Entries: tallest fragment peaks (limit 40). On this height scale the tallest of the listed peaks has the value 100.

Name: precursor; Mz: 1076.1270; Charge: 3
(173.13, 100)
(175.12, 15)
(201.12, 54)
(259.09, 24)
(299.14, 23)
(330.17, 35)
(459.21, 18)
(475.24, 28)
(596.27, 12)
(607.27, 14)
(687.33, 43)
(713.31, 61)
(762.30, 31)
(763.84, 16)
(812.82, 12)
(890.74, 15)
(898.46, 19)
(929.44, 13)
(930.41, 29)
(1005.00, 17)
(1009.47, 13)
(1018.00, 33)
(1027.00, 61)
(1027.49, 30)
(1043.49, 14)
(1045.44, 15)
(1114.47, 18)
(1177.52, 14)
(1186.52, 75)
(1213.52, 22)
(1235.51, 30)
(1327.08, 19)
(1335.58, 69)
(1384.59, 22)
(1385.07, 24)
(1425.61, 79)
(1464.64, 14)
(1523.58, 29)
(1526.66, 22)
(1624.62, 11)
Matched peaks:
173.13 → a2
175.12 → y1
201.12 → b2
259.09 → int(EE)
299.14 → int(PSN)
330.17 → b3
459.21 → b4
475.24 → y3
596.27 → int(PSNPEA)
607.27 → y10-H3PO4++
687.33 → y5
713.31 → y12-H3PO4++
762.30 → y12++
763.84 → y13-H3PO4++
812.82 → y13++
930.41 → y7
1045.44 → y8
1114.47 → y9-H3PO4
1186.52 → y22-H3PO4++
1213.52 → y10-H3PO4
1235.51 → y22++
1335.58 → y25-H3PO4++
1384.59 → y25++
1425.61 → y12-H3PO4
1464.64 → y27-H3PO4++
1523.58 → y12
1526.66 → y13-H3PO4
Rank 1: TVEEPSNPEASSSTSVTPDVS(ph)DNEPDHYR
ID confidence: 0.90
Theoretical neutral mass: 3225.3259 Da; Bonds covered: 11 of 28; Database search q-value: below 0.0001; Protein's organism: Mus musculus; Order not fixed by the main ion series: T1-V2, P5-N7, P8-V16, P18-S21, N23-E24, P25-D26, H27-Y28

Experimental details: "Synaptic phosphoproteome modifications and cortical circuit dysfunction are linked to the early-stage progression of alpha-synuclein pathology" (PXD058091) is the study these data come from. organism=Mus musculus. Sample details: strain: C57; material: sensorimotor cortex homogenate; treatment: alpha-synuclein preformed fibrils; time: 3 months post-injection; extract: phosphopeptide enrichment (PolyMAC). Digestion was done with trypsin. MS/MS on Orbitrap Fusion Lumos, fragmentation by HCD.